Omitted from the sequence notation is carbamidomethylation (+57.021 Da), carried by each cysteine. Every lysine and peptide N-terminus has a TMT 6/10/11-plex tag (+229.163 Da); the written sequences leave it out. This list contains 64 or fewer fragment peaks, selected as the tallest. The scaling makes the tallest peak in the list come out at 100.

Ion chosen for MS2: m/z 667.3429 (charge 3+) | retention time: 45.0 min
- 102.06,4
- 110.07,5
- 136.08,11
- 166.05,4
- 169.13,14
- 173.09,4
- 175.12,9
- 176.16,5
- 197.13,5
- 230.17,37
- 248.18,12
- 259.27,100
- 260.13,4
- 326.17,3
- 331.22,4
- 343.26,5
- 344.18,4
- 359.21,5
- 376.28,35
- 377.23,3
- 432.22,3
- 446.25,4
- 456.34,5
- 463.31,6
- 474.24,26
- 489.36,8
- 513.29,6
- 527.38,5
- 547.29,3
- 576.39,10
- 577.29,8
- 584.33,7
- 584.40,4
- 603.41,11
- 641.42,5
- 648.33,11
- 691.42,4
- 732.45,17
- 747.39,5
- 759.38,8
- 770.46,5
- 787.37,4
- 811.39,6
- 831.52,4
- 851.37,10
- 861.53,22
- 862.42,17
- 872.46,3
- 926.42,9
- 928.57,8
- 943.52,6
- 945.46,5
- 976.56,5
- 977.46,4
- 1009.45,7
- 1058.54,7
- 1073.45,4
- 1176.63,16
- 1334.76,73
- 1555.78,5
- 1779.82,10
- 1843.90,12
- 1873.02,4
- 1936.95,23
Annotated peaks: 376.28 [y1+ +K], 489.36 [y2+ +I], 603.41 [y3+ +N], 732.45 [y4+ +E], 831.52 [y5+ +V], 928.57 [y6+ +P], 577.29 [b3+ +M(+15.99)AE], 648.33 [b4+ +A], 811.39 [b5+ +Y], 513.29 [b3-CH4SO+], 584.33 [b4-CH4SO+], 747.39 [b5-CH4SO+], 102.06 [E immonium], 136.08 [Y immonium], 230.17 [intact tag]
Proposed sequence: M(+15.99)AEAYNM(+15.99)PVENIK
Confidence: almost certain, 99%
PTMs: oxidation on M1 and oxidation on M7; Mass error: -4.6 ppm; Share of listed intensity explained: 25%; Cleavages seen: 9 of 12; From protein: Trigger factor (tig, P80698); Protein positions: 386-398; Observed mass: 1999.007 Da; Order not fixed by the main ion series: M1-E3, N6-M7

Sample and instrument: Species: Bacillus subtilis PY79. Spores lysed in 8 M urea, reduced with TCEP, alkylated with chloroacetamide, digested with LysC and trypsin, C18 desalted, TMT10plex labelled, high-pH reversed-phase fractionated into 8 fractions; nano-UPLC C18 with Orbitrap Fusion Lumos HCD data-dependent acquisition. Experimental condition: strain: PY79; material: mature spores; extract: high pH reversed-phase peptide fraction; fraction: 1. Protein cleavage by trypsin.